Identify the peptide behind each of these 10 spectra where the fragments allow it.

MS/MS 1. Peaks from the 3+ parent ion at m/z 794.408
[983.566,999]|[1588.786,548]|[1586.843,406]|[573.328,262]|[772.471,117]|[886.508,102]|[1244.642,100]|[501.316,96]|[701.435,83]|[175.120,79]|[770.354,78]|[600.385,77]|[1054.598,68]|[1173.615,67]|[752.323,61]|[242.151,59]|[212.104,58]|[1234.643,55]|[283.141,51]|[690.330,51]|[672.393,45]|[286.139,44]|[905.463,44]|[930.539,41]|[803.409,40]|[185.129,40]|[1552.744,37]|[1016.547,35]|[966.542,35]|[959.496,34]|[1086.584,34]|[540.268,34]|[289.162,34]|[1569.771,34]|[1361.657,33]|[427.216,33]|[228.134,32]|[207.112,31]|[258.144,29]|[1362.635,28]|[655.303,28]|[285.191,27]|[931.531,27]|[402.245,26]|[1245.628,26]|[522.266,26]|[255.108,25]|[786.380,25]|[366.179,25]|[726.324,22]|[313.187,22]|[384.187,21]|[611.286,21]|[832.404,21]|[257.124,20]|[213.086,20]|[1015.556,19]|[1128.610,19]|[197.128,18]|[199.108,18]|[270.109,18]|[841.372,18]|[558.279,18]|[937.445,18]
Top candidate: IAGAGSTPDPSTGNTAPNATVVINR (near certain, 99%)
Modifications: none | Matched intensity: 46% | Cleavages seen: 13 of 24 | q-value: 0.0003 | Source protein: Peptidyl-prolyl cis-trans isomerase (ppiB, A0ABY3ZAA7) | Measured neutral mass: 2380.202 Da
Explained peaks: y1 = 175.120, b2 = 185.129, internal-TP = 199.108, internal-PN = 212.104, internal-PD = 213.086, internal-IN = 228.134, b3 = 242.151, internal-AGAG = 257.124, internal-APN = 283.141, a4 = 285.191, internal-STP = 286.139, y2 = 289.162, b4 = 313.187, internal-NTAP = 384.187, y3 = 402.245, y4 = 501.316, y5 = 600.385, y6 = 701.435, y7 = 772.471, y8 = 886.508, y9-17 = 966.542, y9 = 983.566, y10 = 1054.598

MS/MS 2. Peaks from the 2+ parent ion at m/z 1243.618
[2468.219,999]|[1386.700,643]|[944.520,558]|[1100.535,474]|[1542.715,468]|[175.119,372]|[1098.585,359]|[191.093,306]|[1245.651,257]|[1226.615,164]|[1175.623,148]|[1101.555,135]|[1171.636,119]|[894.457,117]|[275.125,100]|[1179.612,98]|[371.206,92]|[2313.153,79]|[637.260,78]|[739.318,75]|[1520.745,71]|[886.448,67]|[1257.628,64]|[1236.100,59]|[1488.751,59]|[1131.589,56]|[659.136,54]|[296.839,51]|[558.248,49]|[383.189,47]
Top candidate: VRDC(+57.02)LLEVDEPTDGQLVEKDR (very likely, 90%)
Modifications: carbamidomethylation on C4 | Matched intensity: 43% | Cleavages seen: 5 of 20 | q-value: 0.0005 | Source protein: Polyketide cyclase / dehydrase and lipid transport (SRIMR7_07185, A0ABY3YVW3) | Measured neutral mass: 2485.221 Da
Explained peaks: y1 = 175.119, b3 = 371.206, b7 = 886.448, y8 = 944.520, b9 = 1100.535, y12 = 1386.700, b13 = 1542.715

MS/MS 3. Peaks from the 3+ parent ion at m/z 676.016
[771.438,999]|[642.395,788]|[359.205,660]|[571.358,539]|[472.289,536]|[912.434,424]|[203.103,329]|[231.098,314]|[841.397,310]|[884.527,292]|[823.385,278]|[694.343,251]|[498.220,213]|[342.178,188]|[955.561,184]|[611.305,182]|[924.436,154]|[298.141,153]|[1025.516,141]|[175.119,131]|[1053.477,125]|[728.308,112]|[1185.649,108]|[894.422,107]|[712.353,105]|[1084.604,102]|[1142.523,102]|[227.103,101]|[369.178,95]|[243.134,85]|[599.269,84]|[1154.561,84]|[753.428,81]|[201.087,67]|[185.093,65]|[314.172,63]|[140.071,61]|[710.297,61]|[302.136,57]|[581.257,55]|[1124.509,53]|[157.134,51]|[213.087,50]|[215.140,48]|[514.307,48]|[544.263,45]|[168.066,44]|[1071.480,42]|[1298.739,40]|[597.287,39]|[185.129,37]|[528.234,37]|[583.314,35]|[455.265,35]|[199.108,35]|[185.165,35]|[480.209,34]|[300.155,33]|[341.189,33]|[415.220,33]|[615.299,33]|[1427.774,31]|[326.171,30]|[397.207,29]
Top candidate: TEPEAAELTEAIEAVLPSR (near certain, 99%)
Modifications: none | Matched intensity: 84% | Cleavages seen: 14 of 18 | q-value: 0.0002 | Source protein: Glutathione peroxidase (gpx1, A0ABY3ZBB2) | Measured neutral mass: 2025.026 Da
Explained peaks: internal-AI-28 = 157.134, y1 = 175.119, internal-PS = 185.093, internal-AI = 185.129, internal-EP-28 = 199.108, internal-EA = 201.087, a2 = 203.103, b2-18 = 213.087, internal-LT = 215.140, internal-EP = 227.103, b2 = 231.098, internal-EL = 243.134, internal-PEA = 298.141, a3 = 300.155, internal-TEA = 302.136, internal-AEL = 314.172, y3-17 = 342.178, y3 = 359.205, internal-PEAA = 369.178, internal-AELT = 415.220, y4-17 = 455.265, y4 = 472.289, internal-PEAAE = 498.220, b5 = 528.234, y5 = 571.358, b6-18 = 581.257, b6 = 599.269, internal-PEAAEL = 611.305, y6 = 642.395, b7-18 = 710.297, b7 = 728.308, y7-18 = 753.428, y7 = 771.438, b8-18 = 823.385, b8 = 841.397, y8 = 884.527, b9-18 = 924.436, y9 = 955.561, b10-18 = 1053.477, b10 = 1071.480, y10 = 1084.604, b11-18 = 1124.509, b11 = 1142.523, y11 = 1185.649, y12 = 1298.739, y13 = 1427.774

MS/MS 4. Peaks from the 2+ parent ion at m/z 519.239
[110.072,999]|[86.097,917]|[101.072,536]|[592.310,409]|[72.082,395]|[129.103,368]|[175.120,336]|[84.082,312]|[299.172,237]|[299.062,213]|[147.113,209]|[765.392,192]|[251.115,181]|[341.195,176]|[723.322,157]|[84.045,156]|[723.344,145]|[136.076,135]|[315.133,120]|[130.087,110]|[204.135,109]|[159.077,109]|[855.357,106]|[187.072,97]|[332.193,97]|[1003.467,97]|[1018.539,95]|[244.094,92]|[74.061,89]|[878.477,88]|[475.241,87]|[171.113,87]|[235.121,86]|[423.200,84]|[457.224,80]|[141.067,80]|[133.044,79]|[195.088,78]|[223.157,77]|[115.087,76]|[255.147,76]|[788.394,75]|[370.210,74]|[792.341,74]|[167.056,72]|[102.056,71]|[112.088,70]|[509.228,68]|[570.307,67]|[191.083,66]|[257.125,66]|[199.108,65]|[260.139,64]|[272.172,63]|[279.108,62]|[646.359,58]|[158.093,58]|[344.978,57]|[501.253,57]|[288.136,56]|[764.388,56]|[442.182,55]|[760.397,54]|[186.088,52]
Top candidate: ADQMPYGGAK (very likely, 90%)
Modifications: none | Matched intensity: 29% | Cleavages seen: 5 of 9 | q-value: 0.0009 | Source protein: NADP-dependent glyceraldehyde-3-phosphate dehydrogenase (gapN, A0ABY3YYS0) | Measured neutral mass: 1036.463 Da
Explained peaks: imm(Q-17) = 84.045, imm(K-17) = 84.082, imm(Q) = 101.072, y1-18 = 129.103, y1-17 = 130.087, imm(Y) = 136.076, y1 = 147.113, a2 = 159.077, b2 = 187.072, b3 = 315.133, y4 = 332.193, y6 = 592.310, y7 = 723.344

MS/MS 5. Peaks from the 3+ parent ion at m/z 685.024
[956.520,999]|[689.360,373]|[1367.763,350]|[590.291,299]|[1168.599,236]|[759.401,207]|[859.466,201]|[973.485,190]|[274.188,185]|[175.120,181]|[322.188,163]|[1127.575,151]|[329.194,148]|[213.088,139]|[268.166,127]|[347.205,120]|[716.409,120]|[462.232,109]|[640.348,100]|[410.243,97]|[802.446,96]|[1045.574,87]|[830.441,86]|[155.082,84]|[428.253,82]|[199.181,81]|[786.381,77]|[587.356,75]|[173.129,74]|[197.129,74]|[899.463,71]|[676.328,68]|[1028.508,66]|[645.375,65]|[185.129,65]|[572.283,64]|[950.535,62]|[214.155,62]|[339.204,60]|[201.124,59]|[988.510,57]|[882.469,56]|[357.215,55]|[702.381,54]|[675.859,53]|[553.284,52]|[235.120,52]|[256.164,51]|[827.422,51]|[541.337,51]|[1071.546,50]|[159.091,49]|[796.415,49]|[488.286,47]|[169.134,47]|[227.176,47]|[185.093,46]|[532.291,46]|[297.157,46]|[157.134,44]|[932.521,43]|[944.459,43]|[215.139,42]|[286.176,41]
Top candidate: AALTALADGTPDPGLVQDTAR (near certain, 99%)
Modifications: none | Matched intensity: 56% | Cleavages seen: 14 of 20 | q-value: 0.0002 | Source protein: Erythronolide synthase, modules 1 and 2 (eryA4, A0ABY3YT70) | Measured neutral mass: 2052.050 Da
Explained peaks: internal-PG = 155.082, internal-AL-28 = 157.134, y1 = 175.120, internal-PD-28 = 185.093, internal-AL = 185.129, internal-LT-18 = 197.129, internal-PD = 213.088, internal-LT = 215.139, b3 = 256.164, internal-PGL = 268.166, internal-ALT = 286.176, y3-18 = 329.194, b4-18 = 339.204, y3 = 347.205, b4 = 357.215, b5-18 = 410.243, b5 = 428.253, y4 = 462.232, b6 = 541.337, y5-18 = 572.283, y5 = 590.291, y6 = 689.360, y7 = 802.446, y8 = 859.466, y18^2 = 899.463, y9 = 956.520, y10 = 1071.546, y11 = 1168.599

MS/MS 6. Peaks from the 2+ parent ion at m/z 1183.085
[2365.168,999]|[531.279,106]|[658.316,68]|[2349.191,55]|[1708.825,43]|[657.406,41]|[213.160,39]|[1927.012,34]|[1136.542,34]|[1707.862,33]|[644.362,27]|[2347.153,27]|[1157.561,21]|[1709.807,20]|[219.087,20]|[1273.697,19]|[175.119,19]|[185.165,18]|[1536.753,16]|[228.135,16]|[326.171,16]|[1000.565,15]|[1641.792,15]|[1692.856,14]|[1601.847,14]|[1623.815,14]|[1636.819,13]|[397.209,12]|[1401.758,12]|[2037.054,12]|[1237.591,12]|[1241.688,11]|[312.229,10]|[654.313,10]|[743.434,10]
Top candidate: SRDLADATEELAYSADLVAAQR (toss-up, 60%)
Measured neutral mass: 2364.155 Da
Explained peaks: y1 = 175.119, y6 = 657.406, b6 = 658.316, y15 = 1636.819, y16 = 1707.862, p = 2365.168

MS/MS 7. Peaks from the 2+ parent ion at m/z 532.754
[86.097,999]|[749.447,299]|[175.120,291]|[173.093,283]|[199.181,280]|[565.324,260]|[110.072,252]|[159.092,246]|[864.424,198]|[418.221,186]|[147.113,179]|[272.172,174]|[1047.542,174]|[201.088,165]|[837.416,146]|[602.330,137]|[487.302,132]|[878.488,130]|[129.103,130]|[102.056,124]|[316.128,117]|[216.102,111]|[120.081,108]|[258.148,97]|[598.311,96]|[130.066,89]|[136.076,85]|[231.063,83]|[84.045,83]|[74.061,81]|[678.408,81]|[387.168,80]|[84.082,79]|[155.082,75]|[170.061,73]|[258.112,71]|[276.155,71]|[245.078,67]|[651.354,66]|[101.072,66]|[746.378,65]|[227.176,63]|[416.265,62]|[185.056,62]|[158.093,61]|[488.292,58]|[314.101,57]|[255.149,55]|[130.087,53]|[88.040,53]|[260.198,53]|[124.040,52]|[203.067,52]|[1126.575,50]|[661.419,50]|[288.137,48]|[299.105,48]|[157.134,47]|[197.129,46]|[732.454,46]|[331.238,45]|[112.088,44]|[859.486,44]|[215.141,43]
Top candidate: AEDFDAAVAR (near certain, 99%)
Modifications: none | Matched intensity: 23% | Cleavages seen: 5 of 9 | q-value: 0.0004 | Source protein: Aromatic ring-opening dioxygenase LigB (SRIMR7_10270, A0ABY3YYU5) | Measured neutral mass: 1063.493 Da
Explained peaks: imm(E-18) = 84.045, imm(D) = 88.040, imm(E) = 102.056, imm(R-17) = 112.088, imm(F) = 120.081, y1-17 = 158.093, a2 = 173.093, y1 = 175.120, b2 = 201.088, y4 = 416.265, y5 = 487.302, y6 = 602.330, y8 = 864.424

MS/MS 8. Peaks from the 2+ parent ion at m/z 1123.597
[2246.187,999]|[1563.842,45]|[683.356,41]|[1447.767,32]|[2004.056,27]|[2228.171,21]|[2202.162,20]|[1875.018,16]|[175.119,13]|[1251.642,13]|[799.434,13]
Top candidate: LEEITGRPVPVGSLDITMYR (very likely, 90%)
Modifications: none | Matched intensity: 97% | Cleavages seen: 6 of 19 | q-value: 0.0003 | Source protein: Bifunctional protein PyrR (pyrR, A0ABY3ZAZ3) | Measured neutral mass: 2245.179 Da
Explained peaks: y1 = 175.119, y5 = 683.356, b7 = 799.434, y11 = 1251.642, y13 = 1447.767, b15 = 1563.842, y17 = 1875.018, y18 = 2004.056, p = 2246.187

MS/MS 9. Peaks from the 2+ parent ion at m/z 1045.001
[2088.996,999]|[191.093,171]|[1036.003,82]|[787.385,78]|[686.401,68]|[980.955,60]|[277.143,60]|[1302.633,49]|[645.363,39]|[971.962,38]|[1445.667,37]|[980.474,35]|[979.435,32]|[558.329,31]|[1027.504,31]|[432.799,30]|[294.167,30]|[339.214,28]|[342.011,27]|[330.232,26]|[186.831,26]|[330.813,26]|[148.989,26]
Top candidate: HRPPSPDGPADTTDSPADKK (very likely, 90%)
Modifications: none | Matched intensity: 20% | Cleavages seen: 5 of 19 | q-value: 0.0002 | Source protein: DUF4097 domain-containing protein (SRIMR7_12965, A0ABY3YZ30) | Measured neutral mass: 2087.987 Da
Explained peaks: b2-17 = 277.143, b2 = 294.167, y5 = 558.329, y6 = 645.363, b7 = 787.385, b19^2 = 971.962, p-18^2 = 1036.003, y13 = 1302.633

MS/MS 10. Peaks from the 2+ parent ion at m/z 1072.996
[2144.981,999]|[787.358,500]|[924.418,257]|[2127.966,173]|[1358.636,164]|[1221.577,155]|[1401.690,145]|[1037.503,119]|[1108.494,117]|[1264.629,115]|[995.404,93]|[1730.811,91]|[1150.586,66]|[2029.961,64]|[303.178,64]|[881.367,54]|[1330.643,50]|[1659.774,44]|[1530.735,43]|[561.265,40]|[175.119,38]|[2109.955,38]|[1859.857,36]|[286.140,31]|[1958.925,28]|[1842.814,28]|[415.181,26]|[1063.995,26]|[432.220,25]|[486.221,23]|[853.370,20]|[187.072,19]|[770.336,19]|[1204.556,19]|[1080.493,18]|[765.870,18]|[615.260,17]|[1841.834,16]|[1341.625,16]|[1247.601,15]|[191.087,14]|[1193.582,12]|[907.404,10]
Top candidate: DAVEAEEHNLLHPEEEQR (near certain, 99%)
Modifications: none | Matched intensity: 94% | Cleavages seen: 16 of 17 | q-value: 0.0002 | Source protein: Pyruvate dehydrogenase E1 component (aceE1, A0ABY3Z6V9) | Measured neutral mass: 2143.977 Da
Explained peaks: y1 = 175.119, b2 = 187.072, b3 = 286.140, y2 = 303.178, b4 = 415.181, y3 = 432.220, b5 = 486.221, y4 = 561.265, b6 = 615.260, y12^2 = 765.870, y6-17 = 770.336, y6 = 787.358, a8 = 853.370, b8 = 881.367, y7 = 924.418, b9 = 995.404, y8 = 1037.503, p-18^2 = 1063.995, a10 = 1080.493, b10 = 1108.494, y9 = 1150.586, a11 = 1193.582, b11-17 = 1204.556, b11 = 1221.577, y10-17 = 1247.601, y10 = 1264.629, a12 = 1330.643, b12 = 1358.636, y11 = 1401.690, y12 = 1530.735, y13 = 1659.774, y14 = 1730.811, y15-18 = 1841.834, b16 = 1842.814, y15 = 1859.857, y16 = 1958.925, y17 = 2029.961, p = 2144.981

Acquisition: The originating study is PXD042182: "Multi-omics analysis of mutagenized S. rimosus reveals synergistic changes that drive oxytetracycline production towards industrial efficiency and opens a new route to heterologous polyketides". The sample was taken from Streptomyces rimosus subsp. rimosus. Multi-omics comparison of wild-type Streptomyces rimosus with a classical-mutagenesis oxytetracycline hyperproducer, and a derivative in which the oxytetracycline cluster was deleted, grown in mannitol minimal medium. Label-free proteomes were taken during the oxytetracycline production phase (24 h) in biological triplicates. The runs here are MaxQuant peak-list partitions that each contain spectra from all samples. Cleavage enzyme: trypsin. Instrument used: Q Exactive HF. The peak lists were processed by MaxQuant, which moves fragments of known charge to their 1+ m/z.